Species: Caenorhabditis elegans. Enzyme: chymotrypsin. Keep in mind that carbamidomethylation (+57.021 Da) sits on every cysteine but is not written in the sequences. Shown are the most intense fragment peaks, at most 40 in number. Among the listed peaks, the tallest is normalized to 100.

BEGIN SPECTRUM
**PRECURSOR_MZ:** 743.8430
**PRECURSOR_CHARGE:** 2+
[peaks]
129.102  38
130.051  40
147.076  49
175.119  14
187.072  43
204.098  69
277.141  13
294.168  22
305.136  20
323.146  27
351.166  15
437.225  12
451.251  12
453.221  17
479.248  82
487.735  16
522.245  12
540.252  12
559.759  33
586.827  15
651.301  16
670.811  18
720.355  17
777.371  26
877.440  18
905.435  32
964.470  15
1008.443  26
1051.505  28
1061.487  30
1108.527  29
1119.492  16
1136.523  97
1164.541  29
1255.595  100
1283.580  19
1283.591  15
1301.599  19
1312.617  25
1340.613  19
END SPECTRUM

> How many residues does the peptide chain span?
Peptide length = 15 residues.

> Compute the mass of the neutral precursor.
1485.671 Da, found by subtracting 1.00728 from the m/z and multiplying the difference by 2.

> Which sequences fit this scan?
GQHRPGSGQSSGFGQ
Estimated probability: 0.99

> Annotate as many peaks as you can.
130.051	y1-NH3+
147.076	y1+
187.072	y2-NH3+
204.098	y2+
294.168	internal-HR
305.136	b3-H2O+
323.146	b3+
351.166	y3+
451.251	a4+
453.221	b9++
479.248	b4+
487.735	b10-H2O++
540.252	b11++
559.759	b12-H2O++
651.301	y13++
670.811	b14++
720.355	b7+
777.371	b8+
877.440	a9+
905.435	b9+
1008.443	y11+
1061.487	b11-H2O+
1108.527	a12+
1119.492	b12-NH3+
1136.523	b12+
1164.541	y12+
1255.595	a13+
1283.591	b13+
1301.599	y13+
1312.617	a14+
1340.613	b14+

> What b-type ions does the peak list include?
b3, b4, b7, b8, b9, b11, b12, b13 and b14.

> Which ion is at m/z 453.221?
It is b9++ at m/z 453.221: the first 9 residues (GQHRPGSGQ), charge 2+.

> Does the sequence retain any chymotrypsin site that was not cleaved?
The peptide has 1, after F13.